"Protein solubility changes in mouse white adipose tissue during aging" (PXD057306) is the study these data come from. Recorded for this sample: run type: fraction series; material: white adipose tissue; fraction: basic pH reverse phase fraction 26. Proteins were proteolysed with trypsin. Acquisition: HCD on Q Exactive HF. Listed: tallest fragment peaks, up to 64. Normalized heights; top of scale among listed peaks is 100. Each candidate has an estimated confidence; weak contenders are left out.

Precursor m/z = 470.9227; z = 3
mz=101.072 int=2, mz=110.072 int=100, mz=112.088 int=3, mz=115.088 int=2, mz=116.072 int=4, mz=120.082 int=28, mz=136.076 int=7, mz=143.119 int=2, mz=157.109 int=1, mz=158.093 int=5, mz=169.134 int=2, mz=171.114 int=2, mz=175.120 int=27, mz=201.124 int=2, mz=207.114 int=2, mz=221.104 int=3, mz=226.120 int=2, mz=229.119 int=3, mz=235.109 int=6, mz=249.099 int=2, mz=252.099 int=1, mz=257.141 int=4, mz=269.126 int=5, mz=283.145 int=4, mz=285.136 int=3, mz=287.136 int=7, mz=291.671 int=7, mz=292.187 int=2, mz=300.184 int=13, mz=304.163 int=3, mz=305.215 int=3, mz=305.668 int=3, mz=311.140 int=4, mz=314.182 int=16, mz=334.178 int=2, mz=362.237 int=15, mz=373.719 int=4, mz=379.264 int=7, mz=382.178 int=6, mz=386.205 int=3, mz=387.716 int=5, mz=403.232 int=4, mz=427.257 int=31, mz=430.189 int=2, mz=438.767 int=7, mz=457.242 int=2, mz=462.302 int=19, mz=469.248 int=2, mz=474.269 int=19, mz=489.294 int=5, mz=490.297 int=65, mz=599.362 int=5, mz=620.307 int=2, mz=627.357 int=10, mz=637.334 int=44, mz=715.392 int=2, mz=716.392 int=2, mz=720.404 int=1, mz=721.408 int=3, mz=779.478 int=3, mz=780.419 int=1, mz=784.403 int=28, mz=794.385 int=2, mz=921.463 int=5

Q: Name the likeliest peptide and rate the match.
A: (tmtpro)-GQHFYAVER
Chance of being right: 99%

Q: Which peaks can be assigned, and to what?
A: immonium Q at 101.072, immonium H at 110.072, immonium R-NH3 at 112.088, immonium F at 120.082, immonium Y at 136.076, int(AV-CO) at 143.119, y(1)-H2O at 157.109, y(1)-NH3 at 158.093, int(AV) at 171.114, y(1) at 175.120, int(VE-CO) at 201.124, int(YA-CO) at 207.114, int(VE) at 229.119, int(YA) at 235.109, int(HF-CO) at 257.141, int(FY-CO) at 283.145, int(HF) at 285.136, y(2)-NH3 at 287.136, y(2) at 304.163, tag ion at 305.215, b(3)-NH3++ at 305.668, int(FY) at 311.140, b(3)++ at 314.182, int(YAV) at 334.178, b(1) at 362.237, int(FYA) at 382.178, y(3)-NH3 at 386.205, b(4)++ at 387.716, y(3) at 403.232, y(4)-NH3 at 457.242, a(2) at 462.302, b(5)++ at 469.248, y(4) at 474.269, b(2) at 490.297, a(3) at 599.362, y(5)-NH3 at 620.307, b(3) at 627.357, y(5) at 637.334, y(6) at 784.403, y(7) at 921.463

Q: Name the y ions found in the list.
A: y1, y2, y3, y4, y5, y6 and y7.

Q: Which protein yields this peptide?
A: Thyroid receptor-interacting protein 6 (Trip6, Q9Z1Y4), residues 320 to 328.

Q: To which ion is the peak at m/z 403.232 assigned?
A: The peak at m/z 403.232 is y(3): the last 3 residues (VER), charge 1+.

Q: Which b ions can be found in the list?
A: b1, b2, b3, b4 and b5.